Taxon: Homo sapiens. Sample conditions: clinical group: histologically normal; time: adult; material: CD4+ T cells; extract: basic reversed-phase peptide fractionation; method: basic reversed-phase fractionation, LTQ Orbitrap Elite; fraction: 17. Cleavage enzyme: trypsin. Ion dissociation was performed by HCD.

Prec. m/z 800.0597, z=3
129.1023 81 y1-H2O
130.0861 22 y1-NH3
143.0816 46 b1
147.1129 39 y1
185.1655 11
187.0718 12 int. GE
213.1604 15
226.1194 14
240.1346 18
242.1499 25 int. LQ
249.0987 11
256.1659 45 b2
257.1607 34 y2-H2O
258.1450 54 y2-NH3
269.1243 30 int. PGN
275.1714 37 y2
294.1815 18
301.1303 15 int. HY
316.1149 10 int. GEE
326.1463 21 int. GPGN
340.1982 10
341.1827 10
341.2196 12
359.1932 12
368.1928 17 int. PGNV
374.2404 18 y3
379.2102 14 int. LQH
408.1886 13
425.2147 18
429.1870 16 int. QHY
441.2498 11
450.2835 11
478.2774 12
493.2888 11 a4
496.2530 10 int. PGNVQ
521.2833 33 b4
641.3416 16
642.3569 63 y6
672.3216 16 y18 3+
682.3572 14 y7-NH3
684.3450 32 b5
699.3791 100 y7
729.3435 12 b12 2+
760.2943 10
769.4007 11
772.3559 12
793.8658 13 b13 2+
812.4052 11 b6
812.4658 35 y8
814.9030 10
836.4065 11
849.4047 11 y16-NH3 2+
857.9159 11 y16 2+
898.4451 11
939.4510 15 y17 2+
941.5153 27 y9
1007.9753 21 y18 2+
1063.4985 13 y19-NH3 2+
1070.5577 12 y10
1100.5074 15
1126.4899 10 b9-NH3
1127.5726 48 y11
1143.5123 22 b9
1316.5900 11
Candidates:
- (carb)-VLQHYQESDKGEELGPGNVQK [0.99]
Modified residues: carbamylation on the N-terminus
Elemental formula: C102H160N30O37
Calculated mass: 2397.1561 Da
Share of listed intensity explained: 78%
Backbone bonds with an ion: 16 of 20
Precursor neutral mass: 2397.157 Da